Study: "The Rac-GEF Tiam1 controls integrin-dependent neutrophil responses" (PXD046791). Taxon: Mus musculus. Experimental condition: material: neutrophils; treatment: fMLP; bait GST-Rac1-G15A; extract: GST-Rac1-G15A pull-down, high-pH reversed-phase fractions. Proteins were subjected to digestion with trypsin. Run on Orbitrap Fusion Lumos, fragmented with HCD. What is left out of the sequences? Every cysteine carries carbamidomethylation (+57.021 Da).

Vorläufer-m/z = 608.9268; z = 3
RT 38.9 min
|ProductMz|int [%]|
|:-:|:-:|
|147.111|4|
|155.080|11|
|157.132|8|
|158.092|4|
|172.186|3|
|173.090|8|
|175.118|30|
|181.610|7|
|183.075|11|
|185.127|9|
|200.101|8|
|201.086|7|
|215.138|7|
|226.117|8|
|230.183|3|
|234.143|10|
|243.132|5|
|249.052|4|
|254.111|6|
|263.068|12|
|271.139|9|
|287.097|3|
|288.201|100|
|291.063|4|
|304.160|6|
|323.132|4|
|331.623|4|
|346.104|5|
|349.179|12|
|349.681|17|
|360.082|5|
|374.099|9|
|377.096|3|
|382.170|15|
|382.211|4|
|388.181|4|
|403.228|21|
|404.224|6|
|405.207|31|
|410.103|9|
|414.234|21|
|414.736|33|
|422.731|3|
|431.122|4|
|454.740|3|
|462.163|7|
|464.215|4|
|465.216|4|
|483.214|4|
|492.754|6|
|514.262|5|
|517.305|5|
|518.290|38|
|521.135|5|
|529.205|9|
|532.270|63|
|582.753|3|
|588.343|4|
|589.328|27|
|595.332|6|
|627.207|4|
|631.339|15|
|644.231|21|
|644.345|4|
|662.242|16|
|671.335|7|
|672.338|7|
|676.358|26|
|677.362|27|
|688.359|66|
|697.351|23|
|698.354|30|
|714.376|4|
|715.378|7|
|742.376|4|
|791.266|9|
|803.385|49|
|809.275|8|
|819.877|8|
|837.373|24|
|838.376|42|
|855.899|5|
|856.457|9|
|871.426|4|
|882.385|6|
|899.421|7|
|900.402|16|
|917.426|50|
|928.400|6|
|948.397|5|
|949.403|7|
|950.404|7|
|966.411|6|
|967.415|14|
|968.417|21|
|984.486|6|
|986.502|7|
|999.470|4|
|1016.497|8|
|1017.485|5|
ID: EAAQM[+15.9949]DM[+15.9949]VNDGVEDLR
Assignment confidence: very high
Modifications: oxidation on M5 and oxidation on M7
Chemical formula: C71H117N21O31S2
Calculated mass: 1823.7666 Da
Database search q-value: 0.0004
From protein: Glutathione S-transferase P 1 (Gstp1, P19157)
Protein's organism: Mus musculus
Residues the ladder does not order: E1-A2, A3-D6
Marked peaks: y2 288.201, y6 688.359, y4 532.270, y8 917.426, y7 803.385, y1 175.118, y3 403.228, b6-18 644.231, y8-17 900.402, b6 662.242, y5 631.339, b4-18 382.170, int. M[+15.9949]D 263.068, b2-18 183.075, b5-18 529.205, int. M[+15.9949]DM[+15.9949] 410.103, int. AAQ 271.139, b7-18 791.266, a2 173.090, int. AQ 200.101, y9 1016.497, b7 809.275, y6-17 671.335, int. AQM[+15.9949]D 462.163, y8-18 899.421, b2 201.086, b3-18 254.111, y4-18 514.262, y9-17 999.470, b5-64 483.214, y1-17 158.092, int. NDG 287.097